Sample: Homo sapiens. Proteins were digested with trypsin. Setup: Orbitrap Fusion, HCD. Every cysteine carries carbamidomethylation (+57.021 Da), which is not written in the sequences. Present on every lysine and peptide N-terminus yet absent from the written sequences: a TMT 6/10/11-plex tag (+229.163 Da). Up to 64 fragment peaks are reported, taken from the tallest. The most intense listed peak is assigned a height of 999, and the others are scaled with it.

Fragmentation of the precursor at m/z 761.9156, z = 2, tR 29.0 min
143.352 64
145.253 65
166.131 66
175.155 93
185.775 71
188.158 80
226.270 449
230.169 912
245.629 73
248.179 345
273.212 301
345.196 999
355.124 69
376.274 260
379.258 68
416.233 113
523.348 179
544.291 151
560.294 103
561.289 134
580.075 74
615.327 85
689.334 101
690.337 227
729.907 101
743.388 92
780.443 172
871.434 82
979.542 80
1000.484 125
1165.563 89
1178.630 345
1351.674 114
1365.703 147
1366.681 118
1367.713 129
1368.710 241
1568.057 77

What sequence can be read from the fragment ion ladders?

The neutral mass of the precursor (m/z 761.9156, 2+) is 1521.817 Da.

Series: y; read from: C-terminus; start: water plus a proton (19.018):
y1 376.274: +357.256 = K(+229.16)
y2 523.348: +147.074 = F
y4 780.443: +257.095 = a gap that may be C(+57.02) + P, or E + Q (this step gives no order)
y6 979.542: +199.099 = a gap that may be A + Q (this step gives no order)
y8 1178.630: +199.088 = a gap that may be A + Q (this step gives no order)
Beyond the last y ion, up to the whole peptide (MH+): 344.19 = tentatively D, after taking off the terminal +229.16

b ions read from the N-terminal end; the starting point is a proton (1.007):
b1 345.196: +344.189 = tentatively D, after taking off the terminal +229.16
b2 416.233: +71.037 = A
b3 544.291: +128.058 = Q
b4 615.327: +71.036 = A
b5 743.388: +128.061 = Q
b7 1000.484: +257.096 = a gap that may be C(+57.02) + P, or E + Q (this step gives no order)
The gap from the last b ion to the whole peptide (MH+, less water) is 504.33, which corresponds to a gap that may be F + K(+229.16) (this step gives no order)

That gives {344.189}AQAQ{257.096}FK; these steps do not settle the rest.

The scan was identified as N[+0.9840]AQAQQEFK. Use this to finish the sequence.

Gap 344.189 -> [+229.1629]-N[+0.9840] (344.190)
Gap 257.096 -> QE (257.101)
The whole peptide comes to 1521.819 Da, against 1521.817 measured.

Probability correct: 99%
Interpreted peaks: whole tag 230.169 | b1 345.196 | y1 376.274 | b2 416.233 | y2 523.348 | b3 544.291 | b4 615.327 | b5 743.388 | y4 780.443 | y6 979.542 | b7 1000.484 | y8 1178.630